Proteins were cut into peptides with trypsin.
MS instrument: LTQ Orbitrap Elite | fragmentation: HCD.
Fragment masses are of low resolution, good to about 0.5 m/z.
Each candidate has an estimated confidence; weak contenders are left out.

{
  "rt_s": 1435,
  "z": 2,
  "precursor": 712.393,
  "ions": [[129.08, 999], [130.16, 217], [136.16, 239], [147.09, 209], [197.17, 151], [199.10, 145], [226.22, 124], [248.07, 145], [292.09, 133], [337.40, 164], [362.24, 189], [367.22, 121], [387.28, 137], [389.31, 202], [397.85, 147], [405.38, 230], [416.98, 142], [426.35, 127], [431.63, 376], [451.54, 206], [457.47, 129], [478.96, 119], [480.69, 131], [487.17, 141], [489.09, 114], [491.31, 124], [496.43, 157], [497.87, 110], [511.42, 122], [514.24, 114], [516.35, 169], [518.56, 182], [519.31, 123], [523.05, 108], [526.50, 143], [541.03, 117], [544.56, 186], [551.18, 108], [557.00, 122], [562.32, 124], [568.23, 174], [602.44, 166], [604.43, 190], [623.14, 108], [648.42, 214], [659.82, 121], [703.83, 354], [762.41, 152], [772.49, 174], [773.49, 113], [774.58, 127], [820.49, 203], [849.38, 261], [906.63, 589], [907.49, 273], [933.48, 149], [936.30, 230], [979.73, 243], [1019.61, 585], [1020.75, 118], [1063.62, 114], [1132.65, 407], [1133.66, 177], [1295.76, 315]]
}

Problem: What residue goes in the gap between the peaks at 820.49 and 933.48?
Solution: The match is leucine or isoleucine (L/I): gap 112.99, residue mass 113.08.

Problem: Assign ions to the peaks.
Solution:
147.09 → y1
362.24 → y3
491.31 → y4
604.43 → y5
762.41 → y7
849.38 → y8
906.63 → y9
1019.61 → y10
1132.65 → y11
1295.76 → y12
648.42 → y12++
292.09 → b2
405.38 → b3
820.49 → b8
933.48 → b9
129.08 → y1-H2O
387.28 → b3-H2O
703.83 → prec-H2O++
136.16 → immonium Y
907.49 → y9 M+1
1020.75 → y10 M+1
1133.66 → y11 M+1

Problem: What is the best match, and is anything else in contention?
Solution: KYLLGSGTIENTK
Conf.: near certain, 99%
Alternatives: nothing close

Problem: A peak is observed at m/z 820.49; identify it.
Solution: mz=820.49; ion=b8; description=the first 8 residues (KYLLGSGT), charge 1+

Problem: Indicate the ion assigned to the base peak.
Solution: The signal at m/z 129.08 is annotated y1-H2O: the last residue (K), charge 1+ after loss of water.

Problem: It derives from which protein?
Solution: Carbohydrate binding family 6 (Ccel_1240, B8I0M1, Ruminiclostridium cellulolyticum), residues 495 to 507 (not unique: other genes encoding it, 1).